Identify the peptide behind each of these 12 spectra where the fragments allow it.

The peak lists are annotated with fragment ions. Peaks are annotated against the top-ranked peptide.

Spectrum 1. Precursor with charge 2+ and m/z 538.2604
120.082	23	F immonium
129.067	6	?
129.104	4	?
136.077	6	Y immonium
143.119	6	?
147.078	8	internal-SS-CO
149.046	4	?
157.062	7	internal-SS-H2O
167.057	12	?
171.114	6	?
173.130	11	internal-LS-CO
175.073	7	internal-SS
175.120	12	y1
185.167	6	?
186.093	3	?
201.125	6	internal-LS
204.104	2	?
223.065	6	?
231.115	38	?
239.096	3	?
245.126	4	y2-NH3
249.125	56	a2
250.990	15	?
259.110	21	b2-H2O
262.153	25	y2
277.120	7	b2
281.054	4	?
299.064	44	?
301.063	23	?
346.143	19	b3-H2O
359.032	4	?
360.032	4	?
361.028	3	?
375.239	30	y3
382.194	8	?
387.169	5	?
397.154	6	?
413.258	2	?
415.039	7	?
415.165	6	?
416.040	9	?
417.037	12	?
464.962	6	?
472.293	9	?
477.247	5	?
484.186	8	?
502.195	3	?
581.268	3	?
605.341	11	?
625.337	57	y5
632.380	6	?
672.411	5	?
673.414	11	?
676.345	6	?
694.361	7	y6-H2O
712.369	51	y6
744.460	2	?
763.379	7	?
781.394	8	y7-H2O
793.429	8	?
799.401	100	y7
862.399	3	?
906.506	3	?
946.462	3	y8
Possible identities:
1. Q[Deamidated]FSSSYLSR (prob. 0.99)
Chemical formula: C47H70N12O17 | Calculated mass: 1074.4982 Da | Intensity explained: 57%

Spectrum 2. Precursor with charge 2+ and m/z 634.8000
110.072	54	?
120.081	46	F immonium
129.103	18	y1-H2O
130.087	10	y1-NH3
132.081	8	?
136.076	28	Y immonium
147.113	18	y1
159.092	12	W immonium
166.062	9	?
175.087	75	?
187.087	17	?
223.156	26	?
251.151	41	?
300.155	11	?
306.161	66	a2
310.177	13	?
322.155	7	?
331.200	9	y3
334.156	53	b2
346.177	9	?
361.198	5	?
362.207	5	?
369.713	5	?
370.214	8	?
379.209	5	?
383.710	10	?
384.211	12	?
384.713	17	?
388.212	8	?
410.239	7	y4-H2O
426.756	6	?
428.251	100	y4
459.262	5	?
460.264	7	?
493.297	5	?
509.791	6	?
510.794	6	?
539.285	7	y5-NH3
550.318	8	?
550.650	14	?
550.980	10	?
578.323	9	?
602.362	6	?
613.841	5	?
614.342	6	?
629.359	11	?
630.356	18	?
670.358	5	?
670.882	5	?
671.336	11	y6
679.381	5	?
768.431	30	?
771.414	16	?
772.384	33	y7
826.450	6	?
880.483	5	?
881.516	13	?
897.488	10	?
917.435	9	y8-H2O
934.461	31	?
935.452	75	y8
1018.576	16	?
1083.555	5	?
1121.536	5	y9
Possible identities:
1. FWYTN[Deamidated]QPPSK (prob. 0.70)
2. FWYTNQ[Deamidated]PPSK (prob. 0.30)
These differ only in where the modification sits.

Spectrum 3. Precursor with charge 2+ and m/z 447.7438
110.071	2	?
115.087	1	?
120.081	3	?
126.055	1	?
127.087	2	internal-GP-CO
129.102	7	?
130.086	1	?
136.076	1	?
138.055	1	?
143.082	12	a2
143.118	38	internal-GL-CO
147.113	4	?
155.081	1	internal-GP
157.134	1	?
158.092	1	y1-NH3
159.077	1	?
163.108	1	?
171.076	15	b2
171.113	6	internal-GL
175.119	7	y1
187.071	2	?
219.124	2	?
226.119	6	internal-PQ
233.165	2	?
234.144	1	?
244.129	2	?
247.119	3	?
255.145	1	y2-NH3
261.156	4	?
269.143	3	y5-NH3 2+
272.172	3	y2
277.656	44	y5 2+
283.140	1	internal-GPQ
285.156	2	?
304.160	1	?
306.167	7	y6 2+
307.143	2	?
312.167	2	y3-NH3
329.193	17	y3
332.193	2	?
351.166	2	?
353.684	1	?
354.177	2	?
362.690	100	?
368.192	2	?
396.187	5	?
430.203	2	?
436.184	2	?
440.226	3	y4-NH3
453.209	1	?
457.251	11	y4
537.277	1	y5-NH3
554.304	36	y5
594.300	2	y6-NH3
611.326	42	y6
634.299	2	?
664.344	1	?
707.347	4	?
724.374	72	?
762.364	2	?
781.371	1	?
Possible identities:
1. [Acetyl]-AGLGPQGPR (prob. 0.99)
Chemical formula: C38H63N13O12 | Calculated mass: 893.4719 Da | Intensity explained: 52%

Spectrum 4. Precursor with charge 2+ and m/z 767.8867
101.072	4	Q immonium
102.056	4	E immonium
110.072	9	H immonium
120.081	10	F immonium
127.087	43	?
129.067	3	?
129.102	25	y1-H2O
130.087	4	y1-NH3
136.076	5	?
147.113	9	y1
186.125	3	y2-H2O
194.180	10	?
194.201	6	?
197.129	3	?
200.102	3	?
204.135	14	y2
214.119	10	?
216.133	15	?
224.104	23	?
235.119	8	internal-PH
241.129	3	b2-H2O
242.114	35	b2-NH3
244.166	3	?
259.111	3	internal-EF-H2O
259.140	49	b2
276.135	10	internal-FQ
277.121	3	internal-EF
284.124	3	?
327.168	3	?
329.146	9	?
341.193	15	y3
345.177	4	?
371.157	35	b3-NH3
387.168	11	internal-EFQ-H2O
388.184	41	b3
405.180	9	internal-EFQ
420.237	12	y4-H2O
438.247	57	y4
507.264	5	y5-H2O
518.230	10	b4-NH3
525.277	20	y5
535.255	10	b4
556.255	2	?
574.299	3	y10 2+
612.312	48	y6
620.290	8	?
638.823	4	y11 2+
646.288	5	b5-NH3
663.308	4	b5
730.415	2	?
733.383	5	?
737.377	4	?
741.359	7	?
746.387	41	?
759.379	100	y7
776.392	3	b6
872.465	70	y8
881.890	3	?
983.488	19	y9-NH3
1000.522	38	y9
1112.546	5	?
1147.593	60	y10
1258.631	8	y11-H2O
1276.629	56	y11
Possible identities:
1. [Carbamyl]-SKEFQLFSSPHGK (prob. 0.98)
Chemical formula: C69H103N19O21 | Calculated mass: 1533.7576 Da | Intensity explained: 79%

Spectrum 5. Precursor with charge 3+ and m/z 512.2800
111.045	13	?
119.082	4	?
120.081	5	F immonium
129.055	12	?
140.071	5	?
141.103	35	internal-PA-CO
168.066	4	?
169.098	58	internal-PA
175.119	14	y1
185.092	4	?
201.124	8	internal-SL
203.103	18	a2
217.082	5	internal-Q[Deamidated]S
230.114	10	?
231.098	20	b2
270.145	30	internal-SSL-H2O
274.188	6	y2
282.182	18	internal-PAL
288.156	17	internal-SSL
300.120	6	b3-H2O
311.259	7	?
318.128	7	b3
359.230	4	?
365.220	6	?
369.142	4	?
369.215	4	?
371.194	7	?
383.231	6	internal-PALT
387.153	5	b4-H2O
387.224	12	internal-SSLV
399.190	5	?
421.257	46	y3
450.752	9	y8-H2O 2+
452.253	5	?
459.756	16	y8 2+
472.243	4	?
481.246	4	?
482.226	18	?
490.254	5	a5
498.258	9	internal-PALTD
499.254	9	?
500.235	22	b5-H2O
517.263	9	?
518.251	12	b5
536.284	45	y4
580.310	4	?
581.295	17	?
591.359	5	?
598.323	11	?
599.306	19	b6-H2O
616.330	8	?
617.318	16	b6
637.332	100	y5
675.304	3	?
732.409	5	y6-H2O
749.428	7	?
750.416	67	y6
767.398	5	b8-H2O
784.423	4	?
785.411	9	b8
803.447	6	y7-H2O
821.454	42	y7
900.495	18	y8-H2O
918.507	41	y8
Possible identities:
1. TQ[Deamidated]SSLVPALTDFVR (prob. 0.80)
2. TQSSLVPALTDFVR via the M+1 peak (prob. 0.05)
A deamidated peptide is hard to tell from a heavier isotope of the unmodified one.

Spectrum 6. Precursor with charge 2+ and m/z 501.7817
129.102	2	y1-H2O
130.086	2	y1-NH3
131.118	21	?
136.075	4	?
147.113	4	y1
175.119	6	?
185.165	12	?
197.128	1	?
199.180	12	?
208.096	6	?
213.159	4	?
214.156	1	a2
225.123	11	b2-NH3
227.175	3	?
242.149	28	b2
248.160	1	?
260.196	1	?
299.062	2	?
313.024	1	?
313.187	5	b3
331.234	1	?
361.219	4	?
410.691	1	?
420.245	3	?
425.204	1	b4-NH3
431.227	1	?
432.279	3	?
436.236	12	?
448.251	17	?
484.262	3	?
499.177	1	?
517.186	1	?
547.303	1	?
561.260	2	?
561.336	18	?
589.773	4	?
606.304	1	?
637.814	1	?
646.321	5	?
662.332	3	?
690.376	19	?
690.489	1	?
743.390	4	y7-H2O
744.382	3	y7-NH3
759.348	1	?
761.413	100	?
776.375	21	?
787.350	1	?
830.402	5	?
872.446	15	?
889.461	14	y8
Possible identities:
1. LQAEISN[Deamidated]VK (prob. 0.90)
Chemical formula: C43H75N11O16 | Calculated mass: 1001.5393 Da | Intensity explained: 19%

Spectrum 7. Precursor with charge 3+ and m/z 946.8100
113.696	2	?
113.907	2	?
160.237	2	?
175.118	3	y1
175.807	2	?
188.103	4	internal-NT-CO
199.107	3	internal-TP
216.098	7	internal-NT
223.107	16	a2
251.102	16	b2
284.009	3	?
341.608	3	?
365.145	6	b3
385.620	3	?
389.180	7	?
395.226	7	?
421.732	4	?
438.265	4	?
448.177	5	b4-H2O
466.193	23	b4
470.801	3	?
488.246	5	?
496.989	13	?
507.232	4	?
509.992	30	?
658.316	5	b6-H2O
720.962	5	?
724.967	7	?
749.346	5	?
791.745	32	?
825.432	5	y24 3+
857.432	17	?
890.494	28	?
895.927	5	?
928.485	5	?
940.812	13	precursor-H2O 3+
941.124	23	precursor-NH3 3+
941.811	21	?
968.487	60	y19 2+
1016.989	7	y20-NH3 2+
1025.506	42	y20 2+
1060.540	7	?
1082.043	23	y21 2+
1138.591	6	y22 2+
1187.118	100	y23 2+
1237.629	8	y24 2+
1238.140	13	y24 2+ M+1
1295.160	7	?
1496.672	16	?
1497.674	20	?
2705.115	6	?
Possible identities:
1. SYNTPLLNPVQEHEAEGAAAGGTSIRR (prob. 0.90)
Chemical formula: C120H192N38O42 | Calculated mass: 2837.4056 Da | Intensity explained: 58%

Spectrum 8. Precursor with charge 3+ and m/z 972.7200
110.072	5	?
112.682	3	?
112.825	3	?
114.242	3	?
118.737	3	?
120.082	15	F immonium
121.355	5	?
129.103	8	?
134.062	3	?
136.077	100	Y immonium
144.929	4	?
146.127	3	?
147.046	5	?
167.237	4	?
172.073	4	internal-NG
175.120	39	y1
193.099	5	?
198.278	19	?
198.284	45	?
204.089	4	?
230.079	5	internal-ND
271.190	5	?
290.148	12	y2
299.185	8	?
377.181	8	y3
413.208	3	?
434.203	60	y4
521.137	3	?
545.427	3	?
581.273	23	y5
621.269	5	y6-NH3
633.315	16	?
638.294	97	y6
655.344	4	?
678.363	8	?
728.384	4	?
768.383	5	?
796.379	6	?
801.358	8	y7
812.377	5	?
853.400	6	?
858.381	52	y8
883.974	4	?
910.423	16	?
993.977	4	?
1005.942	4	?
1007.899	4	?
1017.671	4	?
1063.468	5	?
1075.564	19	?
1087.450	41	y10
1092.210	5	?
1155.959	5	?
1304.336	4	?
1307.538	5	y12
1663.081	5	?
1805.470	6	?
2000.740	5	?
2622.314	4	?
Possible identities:
1. [Carbamyl]-RGAYGGGYGGYDDYNGYNDGYGFGSDR (prob. 0.90)
Chemical formula: C126H162N36O46 | Calculated mass: 2915.1444 Da | Intensity explained: 62%

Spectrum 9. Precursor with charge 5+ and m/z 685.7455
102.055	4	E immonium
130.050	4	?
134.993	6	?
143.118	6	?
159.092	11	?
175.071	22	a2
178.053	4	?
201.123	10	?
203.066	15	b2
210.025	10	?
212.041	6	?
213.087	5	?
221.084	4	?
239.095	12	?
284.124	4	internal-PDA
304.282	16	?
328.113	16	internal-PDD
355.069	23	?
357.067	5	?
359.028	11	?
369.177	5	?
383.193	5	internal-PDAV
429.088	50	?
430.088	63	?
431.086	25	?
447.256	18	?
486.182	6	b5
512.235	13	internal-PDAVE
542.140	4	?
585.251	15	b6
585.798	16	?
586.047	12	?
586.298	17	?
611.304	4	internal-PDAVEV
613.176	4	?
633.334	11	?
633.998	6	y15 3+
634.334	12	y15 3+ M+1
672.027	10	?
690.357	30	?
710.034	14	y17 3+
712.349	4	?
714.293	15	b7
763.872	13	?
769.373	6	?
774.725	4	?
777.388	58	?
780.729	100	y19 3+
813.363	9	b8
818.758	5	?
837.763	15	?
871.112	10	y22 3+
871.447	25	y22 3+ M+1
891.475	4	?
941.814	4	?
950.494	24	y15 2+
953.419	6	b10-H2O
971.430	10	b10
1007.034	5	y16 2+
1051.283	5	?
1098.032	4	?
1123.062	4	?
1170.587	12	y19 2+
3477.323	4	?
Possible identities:
1. DSPDAVEVTGLPDDIPFRNPNTYDIHRLEK via the M+1 peak (prob. 0.90)
Chemical formula: C150H231N41O51 | Calculated mass: 3422.6743 Da | Intensity explained: 40%

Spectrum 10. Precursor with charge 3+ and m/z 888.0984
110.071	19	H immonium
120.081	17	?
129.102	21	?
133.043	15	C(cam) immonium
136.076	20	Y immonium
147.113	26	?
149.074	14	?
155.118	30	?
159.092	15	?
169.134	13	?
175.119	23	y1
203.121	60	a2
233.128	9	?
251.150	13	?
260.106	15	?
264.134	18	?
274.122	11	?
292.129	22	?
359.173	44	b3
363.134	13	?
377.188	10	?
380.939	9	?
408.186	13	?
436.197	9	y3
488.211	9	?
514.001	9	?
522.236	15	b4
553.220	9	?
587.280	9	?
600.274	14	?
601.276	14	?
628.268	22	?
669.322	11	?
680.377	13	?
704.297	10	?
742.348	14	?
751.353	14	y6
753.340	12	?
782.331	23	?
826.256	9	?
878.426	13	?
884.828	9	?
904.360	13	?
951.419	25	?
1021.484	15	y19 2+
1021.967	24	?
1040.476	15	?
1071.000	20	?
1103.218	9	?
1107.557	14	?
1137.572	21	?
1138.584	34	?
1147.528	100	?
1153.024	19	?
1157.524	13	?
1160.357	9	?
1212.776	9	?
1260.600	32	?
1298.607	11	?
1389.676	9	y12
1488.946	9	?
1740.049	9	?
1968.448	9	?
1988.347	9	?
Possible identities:
1. VMQYVNGAATTHQ[Deamidated]LPVAEAMLTC[Carbamidomethyl]R (prob. 0.65)
2. VMQYVN[Deamidated]GAATTHQLPVAEAMLTC[Carbamidomethyl]R (prob. 0.25)
These differ only in where the modification sits.

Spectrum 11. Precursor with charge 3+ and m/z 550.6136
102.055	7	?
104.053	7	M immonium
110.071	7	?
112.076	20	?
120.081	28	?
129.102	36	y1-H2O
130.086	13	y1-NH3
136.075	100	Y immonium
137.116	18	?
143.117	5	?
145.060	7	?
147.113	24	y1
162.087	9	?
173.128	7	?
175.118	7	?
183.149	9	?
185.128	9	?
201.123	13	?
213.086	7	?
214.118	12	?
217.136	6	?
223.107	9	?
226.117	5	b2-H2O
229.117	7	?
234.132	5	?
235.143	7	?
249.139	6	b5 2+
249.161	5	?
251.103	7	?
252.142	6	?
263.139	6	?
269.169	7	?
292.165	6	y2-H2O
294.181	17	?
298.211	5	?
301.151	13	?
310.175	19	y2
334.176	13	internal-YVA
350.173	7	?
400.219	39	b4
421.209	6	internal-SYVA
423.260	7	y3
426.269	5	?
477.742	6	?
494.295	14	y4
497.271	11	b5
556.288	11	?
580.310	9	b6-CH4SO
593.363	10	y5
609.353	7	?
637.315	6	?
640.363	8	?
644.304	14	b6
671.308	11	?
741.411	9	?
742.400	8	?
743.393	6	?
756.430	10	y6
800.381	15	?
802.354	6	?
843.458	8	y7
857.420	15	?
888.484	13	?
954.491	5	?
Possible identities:
1. KDVGPM[Oxidation]YSYVALYK (prob. 0.99)
Chemical formula: C77H116N16O22S | Calculated mass: 1648.8171 Da | Intensity explained: 47%

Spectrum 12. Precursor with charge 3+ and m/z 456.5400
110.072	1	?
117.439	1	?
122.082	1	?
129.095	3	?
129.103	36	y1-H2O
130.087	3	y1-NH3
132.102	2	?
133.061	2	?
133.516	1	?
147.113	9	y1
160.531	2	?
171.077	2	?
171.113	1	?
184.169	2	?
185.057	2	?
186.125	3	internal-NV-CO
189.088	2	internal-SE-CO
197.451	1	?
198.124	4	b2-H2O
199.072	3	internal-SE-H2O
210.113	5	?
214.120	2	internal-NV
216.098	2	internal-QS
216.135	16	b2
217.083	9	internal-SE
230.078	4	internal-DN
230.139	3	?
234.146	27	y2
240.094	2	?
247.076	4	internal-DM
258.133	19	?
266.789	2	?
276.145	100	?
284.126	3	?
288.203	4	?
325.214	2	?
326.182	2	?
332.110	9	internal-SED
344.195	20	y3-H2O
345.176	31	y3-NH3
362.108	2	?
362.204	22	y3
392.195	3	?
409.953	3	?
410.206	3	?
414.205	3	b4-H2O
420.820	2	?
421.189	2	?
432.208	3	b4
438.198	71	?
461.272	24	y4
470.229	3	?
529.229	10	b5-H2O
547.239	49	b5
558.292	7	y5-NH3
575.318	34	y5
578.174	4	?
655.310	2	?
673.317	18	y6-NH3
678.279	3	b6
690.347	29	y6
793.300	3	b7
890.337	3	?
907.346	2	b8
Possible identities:
1. SKSEDMDNVQSK (prob. 0.90)
Chemical formula: C53H90N16O24S | Calculated mass: 1366.6035 Da | Intensity explained: 60%

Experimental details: Species of origin: Homo sapiens. Cleavage enzyme: trypsin. The spectra were recorded with HCD fragmentation.